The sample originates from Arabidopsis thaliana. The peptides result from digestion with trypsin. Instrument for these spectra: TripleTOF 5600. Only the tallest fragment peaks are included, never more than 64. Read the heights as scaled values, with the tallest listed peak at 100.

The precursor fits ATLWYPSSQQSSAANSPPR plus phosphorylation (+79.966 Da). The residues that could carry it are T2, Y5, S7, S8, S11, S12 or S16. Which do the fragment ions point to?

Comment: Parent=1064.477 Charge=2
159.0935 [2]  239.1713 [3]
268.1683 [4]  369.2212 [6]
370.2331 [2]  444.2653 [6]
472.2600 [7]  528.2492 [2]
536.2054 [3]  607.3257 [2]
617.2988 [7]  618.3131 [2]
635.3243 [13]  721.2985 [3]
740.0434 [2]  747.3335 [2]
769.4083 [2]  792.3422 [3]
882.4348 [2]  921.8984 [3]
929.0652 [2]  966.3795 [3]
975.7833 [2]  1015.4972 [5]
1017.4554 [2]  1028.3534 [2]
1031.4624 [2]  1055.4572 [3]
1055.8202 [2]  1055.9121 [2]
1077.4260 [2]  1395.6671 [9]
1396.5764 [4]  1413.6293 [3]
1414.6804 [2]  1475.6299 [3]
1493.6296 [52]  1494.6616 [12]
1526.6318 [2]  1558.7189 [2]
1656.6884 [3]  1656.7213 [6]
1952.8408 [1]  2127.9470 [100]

A modification at S16 accounts for y4 at 536.2054, y6 at 721.2985 and y7 at 792.3422, whereas one at S12 does not. y4 at 536.2054, y6 at 721.2985 and y7 at 792.3422 will fit S16 but will not fit S11. For y6 at 721.2985, y7 at 792.3422 and y9 at 966.3795, S16 gives a match and placement on S8 gives none. S16 carries the modification: ATLWYPSSQQSSAANS[+79.9663]PPR.

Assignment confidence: 99%
Fragment assignments: 159.0935 (imm. W); 268.1683 (b3-18); 369.2212 (y3); 472.2600 (b4); 536.2054 (y4); 607.3257 (a5); 617.2988 (b5-18); 635.3243 (b5); 721.2985 (y6); 747.3335 (y14(2+)); 792.3422 (y7); 921.8984 (y16(2+)); 966.3795 (y9); 1015.4972 (parent-98(2+)); 1017.4554 (b9-17); 1055.4572 (parent-18(2+)); 1077.4260 (y10-17); 1395.6671 (y14-98); 1396.5764 (y13); 1475.6299 (y14-18); 1493.6296 (y14); 1558.7189 (y15-98); 1656.6884 (y15); 2127.9470 (parent)